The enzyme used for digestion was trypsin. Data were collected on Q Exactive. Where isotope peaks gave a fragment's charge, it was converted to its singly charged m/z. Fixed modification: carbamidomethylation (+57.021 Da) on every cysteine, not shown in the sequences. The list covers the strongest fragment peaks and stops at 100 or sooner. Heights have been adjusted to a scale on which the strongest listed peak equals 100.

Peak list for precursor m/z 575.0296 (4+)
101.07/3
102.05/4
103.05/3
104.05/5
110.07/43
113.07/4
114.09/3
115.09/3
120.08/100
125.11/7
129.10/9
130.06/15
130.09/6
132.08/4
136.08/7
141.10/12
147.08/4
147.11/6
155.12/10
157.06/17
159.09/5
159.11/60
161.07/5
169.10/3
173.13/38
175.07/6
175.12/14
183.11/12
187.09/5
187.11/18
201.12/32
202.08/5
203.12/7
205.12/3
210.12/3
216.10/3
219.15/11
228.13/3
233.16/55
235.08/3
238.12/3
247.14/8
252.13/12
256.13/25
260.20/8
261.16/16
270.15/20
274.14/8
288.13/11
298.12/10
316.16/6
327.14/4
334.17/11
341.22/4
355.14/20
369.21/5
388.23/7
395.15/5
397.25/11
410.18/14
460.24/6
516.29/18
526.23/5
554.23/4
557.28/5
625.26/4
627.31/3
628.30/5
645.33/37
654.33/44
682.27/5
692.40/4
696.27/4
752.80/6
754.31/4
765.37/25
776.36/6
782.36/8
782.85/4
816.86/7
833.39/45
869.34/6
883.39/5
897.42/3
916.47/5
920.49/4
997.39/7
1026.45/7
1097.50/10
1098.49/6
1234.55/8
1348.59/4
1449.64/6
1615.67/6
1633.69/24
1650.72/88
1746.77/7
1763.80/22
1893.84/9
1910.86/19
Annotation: {"147.11": "y(1) +K", "260.20": "y(2) +L", "397.25": "y(3) +H", "557.28": "y(4) +C", "654.33": "y(5) +P", "897.42": "y(7) +DQ", "1026.45": "y(8) +E", "1097.50": "y(9) +A", "1234.55": "y(10) +H", "1348.59": "y(11) +N", "1449.64": "y(12) +T", "782.36": "y(13)++ +N", "1650.72": "y(14) +S", "1763.80": "y(15) +I", "1910.86": "y(16) +F", "201.12": "b(2) +LS", "129.10": "y(1)-H2O", "130.09": "y(1)-NH3", "765.37": "y(6)-NH3", "1633.69": "y(14)-NH3", "816.86": "y(14)-H2O++", "1746.77": "y(15)-NH3", "1893.84": "y(16)-NH3", "183.11": "b(2)-H2O", "270.15": "b(3)-H2O", "369.21": "b(4)-H2O", "516.29": "b(5)-H2O", "627.31": "b(12)-H2O++", "173.13": "a(2)", "147.08": "internal SS-CO", "157.06": "internal SS-H2O", "159.11": "internal SV-CO", "169.10": "internal SV-H2O", "175.07": "internal SS", "187.11": "internal SV", "202.08": "internal SN", "216.10": "internal NT", "219.15": "internal VF-CO", "233.16": "internal FI-CO", "247.14": "internal VF", "256.13": "internal SSV-H2O", "261.16": "internal FI", "274.14": "internal SSV", "316.16": "internal SVF-H2O", "334.17": "internal SVF", "395.15": "internal PCH", "101.07": "imm Q", "102.05": "imm E", "110.07": "imm H", "120.08": "imm F"}
Plausible peptides:
1) LSSVFISNTNHAEDQPCHLK: secure
Mods: only the fixed ones; Elemental formula: C98H153N29O33S; Precursor mass error: -0.6 ppm; Share of listed intensity explained: 70%; Bonds covered: 16 of 19; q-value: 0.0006; Neutral mass: 2296.089 Da; Order taken from the database: L1-S2, S3-V4, D14-Q15